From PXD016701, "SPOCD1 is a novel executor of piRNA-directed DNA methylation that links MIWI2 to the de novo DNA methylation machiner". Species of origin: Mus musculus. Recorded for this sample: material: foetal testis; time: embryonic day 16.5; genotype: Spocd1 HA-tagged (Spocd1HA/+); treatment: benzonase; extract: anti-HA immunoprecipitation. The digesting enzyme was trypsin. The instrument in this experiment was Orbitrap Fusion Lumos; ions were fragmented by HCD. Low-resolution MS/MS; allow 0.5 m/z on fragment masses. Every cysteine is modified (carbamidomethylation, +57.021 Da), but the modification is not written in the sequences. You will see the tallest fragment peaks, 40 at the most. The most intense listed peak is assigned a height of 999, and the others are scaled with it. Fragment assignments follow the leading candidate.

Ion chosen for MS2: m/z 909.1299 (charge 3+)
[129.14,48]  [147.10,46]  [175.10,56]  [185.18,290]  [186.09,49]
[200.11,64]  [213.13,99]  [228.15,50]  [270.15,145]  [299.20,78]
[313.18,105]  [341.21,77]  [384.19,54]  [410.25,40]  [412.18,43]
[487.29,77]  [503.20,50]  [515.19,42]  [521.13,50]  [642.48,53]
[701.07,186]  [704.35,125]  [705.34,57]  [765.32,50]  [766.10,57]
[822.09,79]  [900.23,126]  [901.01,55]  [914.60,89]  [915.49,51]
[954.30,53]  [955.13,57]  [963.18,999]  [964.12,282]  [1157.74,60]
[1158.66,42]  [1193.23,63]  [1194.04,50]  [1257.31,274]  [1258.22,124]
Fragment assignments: 175.10 = y1 +R, 704.35 = y6, 410.25 = y7²⁺ +D, 701.07 = y12²⁺, 765.32 = y13²⁺ +E, 822.09 = y14²⁺ +I, 914.60 = y16²⁺ +GQ, 963.18 = y17²⁺ +P, 1157.74 = y21²⁺, 1193.23 = y22²⁺ +A, 1257.31 = y24²⁺ +GA, 213.13 = b2 +LV, 270.15 = b3 +G, 341.21 = b4 +A, 412.18 = b5 +A, 185.18 = a2, 313.18 = y2-H2O or a4, 705.34 = y6 13C
Putative IDs:
- LVGAASSSQPGQIEPLEELDTNSARR, 99%
Modified residues: none; Bond coverage: 12 of 25; Protein: SPOC domain-containing protein 1 (Spocd1, B1ASB6); Observed mass: 2724.368 Da